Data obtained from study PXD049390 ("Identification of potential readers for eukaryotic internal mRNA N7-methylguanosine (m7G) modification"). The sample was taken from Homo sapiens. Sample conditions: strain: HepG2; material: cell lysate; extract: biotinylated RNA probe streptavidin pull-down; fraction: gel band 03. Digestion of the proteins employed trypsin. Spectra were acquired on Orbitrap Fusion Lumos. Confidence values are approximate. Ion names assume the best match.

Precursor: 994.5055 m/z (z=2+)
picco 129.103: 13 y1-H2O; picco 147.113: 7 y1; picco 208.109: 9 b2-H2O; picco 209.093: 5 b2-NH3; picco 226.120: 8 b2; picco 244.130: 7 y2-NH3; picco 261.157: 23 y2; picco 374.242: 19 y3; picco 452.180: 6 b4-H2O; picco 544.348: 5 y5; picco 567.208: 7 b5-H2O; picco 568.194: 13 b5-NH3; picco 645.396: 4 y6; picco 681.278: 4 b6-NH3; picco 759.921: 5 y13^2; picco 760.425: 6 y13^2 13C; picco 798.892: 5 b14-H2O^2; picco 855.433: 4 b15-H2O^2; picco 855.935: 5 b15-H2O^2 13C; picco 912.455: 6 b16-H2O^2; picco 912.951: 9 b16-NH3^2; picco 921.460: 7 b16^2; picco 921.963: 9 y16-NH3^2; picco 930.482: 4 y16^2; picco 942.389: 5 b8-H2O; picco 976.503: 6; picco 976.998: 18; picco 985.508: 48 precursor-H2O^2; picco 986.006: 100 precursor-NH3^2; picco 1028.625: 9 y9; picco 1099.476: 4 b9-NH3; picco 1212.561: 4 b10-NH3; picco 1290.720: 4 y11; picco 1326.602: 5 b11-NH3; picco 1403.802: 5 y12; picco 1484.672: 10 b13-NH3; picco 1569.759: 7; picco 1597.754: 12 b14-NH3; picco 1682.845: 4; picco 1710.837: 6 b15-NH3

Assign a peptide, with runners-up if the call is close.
{"QPEDDLFDRLNTGILNK": "99%"}

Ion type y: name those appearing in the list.
y1, y2, y3, y5, y6, y9, y11, y12, y13 and y16.

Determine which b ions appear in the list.
b2 and b16.